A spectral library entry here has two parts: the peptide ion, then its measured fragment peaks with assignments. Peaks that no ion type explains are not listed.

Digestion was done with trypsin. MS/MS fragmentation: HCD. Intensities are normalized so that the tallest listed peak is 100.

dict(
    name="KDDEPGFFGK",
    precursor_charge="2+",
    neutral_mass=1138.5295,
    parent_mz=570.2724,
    mz=[120.081,129.102,130.086,147.112,186.123,204.134,226.118,244.129,302.149,341.145,342.129,351.202,359.155,449.218,470.187,471.172,488.198,538.261,555.291,561.266,561.757,642.273,652.344,763.377,771.334,781.387,789.340,896.413,936.409,993.429,1011.441],
    intensity=[24,70,13,23,9,48,9,13,9,7,8,41,16,6,7,9,10,7,10,9,60,7,100,12,5,19,27,29,16,13,94],
    ann=["immonium F","y1-H2O","y1-NH3","y1","y2-H2O","y2","b2-H2O","b2","int(PGF)","b3-H2O","b3-NH3","y3","b3","int(PGFF)","b4-H2O","b4-NH3","b4","y5-NH3","y5","precursor-H2O 2+","precursor-NH3 2+","b6","y6","y7-H2O","b7-H2O","y7","b7","y8","b8","b9","y9"]
)
Assignment confidence: secure, 99%

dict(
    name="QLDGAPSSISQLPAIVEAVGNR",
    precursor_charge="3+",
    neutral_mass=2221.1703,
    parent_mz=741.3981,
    mz=[169.097,175.119,216.098,242.150,282.181,346.183,397.171,445.251,468.208,485.235,513.290,516.288,582.287,600.298,645.330,738.340,744.398,756.351,851.424,857.483,869.433,928.520,938.455,1025.572,1066.514,1084.525,1138.656,1197.608],
    intensity=[7,3,6,3,6,6,6,6,4,7,10,9,4,5,13,8,19,9,3,11,4,7,4,100,5,8,7,5],
    ann=["int(AP)","y1","int(SQ)","b2","int(LPA)","y3","b4-NH3","y4","b5-NH3","b5","y10 2+","y5","b6","int(PSSISQ)","y6","b8-H2O","y7","b8","b9-H2O","y8","b9","y9","b10-H2O","y10","b11-H2O","b11","y11","b12"]
)
Assignment confidence: secure, 99%

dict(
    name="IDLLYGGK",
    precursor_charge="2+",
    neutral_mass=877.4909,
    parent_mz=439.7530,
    mz=[129.102,130.086,136.076,147.113,186.124,199.180,201.123,204.134,227.175,229.118,243.145,261.156,278.113,314.207,342.202,424.219,537.303,650.387,747.402,765.414],
    intensity=[34,5,12,12,7,15,42,18,11,56,3,61,3,3,31,100,45,65,6,89],
    ann=["y1-H2O","y1-NH3","immonium Y","y1","y2-H2O","int(LL-CO)","a2","y2","int(LL)","b2","y3-H2O","y3","int(YGG)","a3","b3","y4","y5","y6","y7-H2O","y7"]
)
Assignment confidence: secure, 99%

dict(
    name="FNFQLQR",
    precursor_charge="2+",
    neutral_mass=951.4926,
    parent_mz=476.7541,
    mz=[101.071,120.081,175.119,234.124,245.092,262.118,276.134,286.151,303.177,392.160,399.235,409.187,416.261,520.219,526.309,527.293,544.320,674.362,691.388,788.404,805.430],
    intensity=[3,100,21,10,16,31,6,7,15,4,5,8,38,3,4,9,34,4,81,14,35],
    ann=["immonium Q","immonium F","y1","a2","b2-NH3","b2","int(FQ)","y2-NH3","y2","b3-NH3","y3-NH3","b3","y3","b4-NH3","y4-H2O","y4-NH3","y4","y5-NH3","y5","y6-NH3","y6"]
)
Assignment confidence: secure, 99%